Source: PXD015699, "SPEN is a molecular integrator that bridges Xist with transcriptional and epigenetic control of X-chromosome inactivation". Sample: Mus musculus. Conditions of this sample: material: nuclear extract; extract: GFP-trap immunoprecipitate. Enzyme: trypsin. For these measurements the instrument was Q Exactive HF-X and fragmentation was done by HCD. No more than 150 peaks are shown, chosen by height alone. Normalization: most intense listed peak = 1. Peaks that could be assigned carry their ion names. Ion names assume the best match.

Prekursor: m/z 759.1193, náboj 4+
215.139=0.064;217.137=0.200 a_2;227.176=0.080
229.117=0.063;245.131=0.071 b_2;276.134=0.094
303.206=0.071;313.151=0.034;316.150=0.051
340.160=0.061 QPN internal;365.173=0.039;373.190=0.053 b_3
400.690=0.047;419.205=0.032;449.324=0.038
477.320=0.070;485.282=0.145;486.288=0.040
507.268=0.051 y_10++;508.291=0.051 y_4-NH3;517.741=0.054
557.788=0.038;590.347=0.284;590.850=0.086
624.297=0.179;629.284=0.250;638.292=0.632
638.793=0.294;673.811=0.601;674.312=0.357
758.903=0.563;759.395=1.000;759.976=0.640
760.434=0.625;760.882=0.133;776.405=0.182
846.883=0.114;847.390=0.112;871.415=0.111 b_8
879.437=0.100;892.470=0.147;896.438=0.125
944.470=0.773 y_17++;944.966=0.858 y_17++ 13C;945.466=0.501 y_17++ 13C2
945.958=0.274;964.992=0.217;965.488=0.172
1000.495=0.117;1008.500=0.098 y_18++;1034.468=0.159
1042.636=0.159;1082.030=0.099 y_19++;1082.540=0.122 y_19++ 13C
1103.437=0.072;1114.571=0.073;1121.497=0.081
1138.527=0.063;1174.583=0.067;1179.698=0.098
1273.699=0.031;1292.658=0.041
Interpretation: MIQNQNAAFQPNQYQMLGGPGGYPPRR
Estimated confidence: uncertain
Alternatives: none
Precursor neutral mass: 3032.448 Da